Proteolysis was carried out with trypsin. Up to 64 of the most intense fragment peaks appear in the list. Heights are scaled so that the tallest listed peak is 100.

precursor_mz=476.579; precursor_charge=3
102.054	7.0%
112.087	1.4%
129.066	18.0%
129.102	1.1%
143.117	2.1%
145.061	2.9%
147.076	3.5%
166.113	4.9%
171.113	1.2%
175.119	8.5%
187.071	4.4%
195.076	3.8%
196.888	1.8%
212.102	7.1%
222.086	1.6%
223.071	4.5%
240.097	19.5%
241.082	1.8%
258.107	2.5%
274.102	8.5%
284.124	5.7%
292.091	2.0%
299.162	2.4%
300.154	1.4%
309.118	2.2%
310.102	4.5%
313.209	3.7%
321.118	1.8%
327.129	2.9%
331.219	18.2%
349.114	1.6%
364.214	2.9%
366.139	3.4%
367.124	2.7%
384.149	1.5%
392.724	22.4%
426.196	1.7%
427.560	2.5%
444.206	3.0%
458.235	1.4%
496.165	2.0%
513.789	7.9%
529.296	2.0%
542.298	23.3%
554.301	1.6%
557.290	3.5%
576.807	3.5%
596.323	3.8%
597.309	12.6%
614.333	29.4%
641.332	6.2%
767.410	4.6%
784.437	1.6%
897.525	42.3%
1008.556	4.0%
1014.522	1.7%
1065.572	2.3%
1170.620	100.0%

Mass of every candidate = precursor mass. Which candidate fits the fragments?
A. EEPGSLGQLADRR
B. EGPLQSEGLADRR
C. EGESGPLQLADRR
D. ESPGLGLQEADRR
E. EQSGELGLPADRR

E
Per candidate, the matched b and y ions number 3 for A, 5 for B, 4 for C, 4 for D and 12 for E.

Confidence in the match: high
Explained peaks: y_1 175.12, y_2 331.22, y_2 2+ 166.11, y_5 614.33, y_6 2+ 364.21, y_7 784.44, y_7 2+ 392.72, y_8 897.53, y_9 2+ 513.79, y_10 2+ 542.30, y_11 1170.62, b_2 258.11, y_2-H2O 313.21, y_5-H2O 596.32, y_5-NH3 597.31, y_5-NH3 2+ 299.16, y_7-NH3 767.41, y_9-H2O 1008.56, y_10-H2O 1065.57, y_11-H2O 2+ 576.81, y_12-NH3 2+ 641.33, b_2-H2O 240.10, b_2-NH3 241.08, b_3-H2O 327.13, b_4-H2O 384.15, a_1 102.05, internal-LG-CO 143.12, internal-SG 145.06, internal-LG 171.11, internal-GE 187.07, internal-SGE 274.10, internal-PAD 284.12, internal-GEL 300.15, immonium R-NH3 112.09